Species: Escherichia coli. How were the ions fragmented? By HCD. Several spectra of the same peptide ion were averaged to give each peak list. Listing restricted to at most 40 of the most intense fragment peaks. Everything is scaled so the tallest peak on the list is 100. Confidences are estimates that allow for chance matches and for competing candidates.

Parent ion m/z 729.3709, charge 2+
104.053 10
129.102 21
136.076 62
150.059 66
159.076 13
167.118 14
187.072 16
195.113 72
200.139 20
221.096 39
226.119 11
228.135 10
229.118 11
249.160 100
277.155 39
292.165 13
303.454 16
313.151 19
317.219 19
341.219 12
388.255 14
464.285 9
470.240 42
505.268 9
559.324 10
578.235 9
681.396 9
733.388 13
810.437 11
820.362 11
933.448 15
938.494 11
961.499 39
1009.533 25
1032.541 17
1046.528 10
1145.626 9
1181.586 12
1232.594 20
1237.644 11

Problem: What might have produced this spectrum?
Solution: YIYKLEQALDAM
Estimated probability: 99%
Other candidates: none found

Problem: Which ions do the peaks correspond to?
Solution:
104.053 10 imm M
129.102 21 n/a
136.076 62 imm Y
150.059 66 y1
159.076 13 int DA-CO
167.118 14 n/a
187.072 16 int DA
195.113 72 n/a
200.139 20 n/a
221.096 39 y2
226.119 11 n/a
228.135 10 n/a
229.118 11 int LD
249.160 100 a2
277.155 39 b2
292.165 13 int YK
303.454 16 n/a
313.151 19 n/a
317.219 19 n/a
341.219 12 n/a
388.255 14 n/a
464.285 9 n/a
470.240 42 n/a
505.268 9 b8^2
559.324 10 n/a
578.235 9 n/a
681.396 9 b5
733.388 13 n/a
810.437 11 b6
820.362 11 n/a
933.448 15 n/a
938.494 11 b7
961.499 39 n/a
1009.533 25 b8
1032.541 17 n/a
1046.528 10 n/a
1145.626 9 n/a
1181.586 12 y10
1232.594 20 n/a
1237.644 11 b10

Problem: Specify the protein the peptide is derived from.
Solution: Endo-type membrane-bound lytic murein transglycosylase A (emtA, P0C960), residues 192 to 203.

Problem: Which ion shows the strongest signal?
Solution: The annotation at m/z 249.160 is a2, which stands for the first 2 residues (YI), charge 1+, minus CO.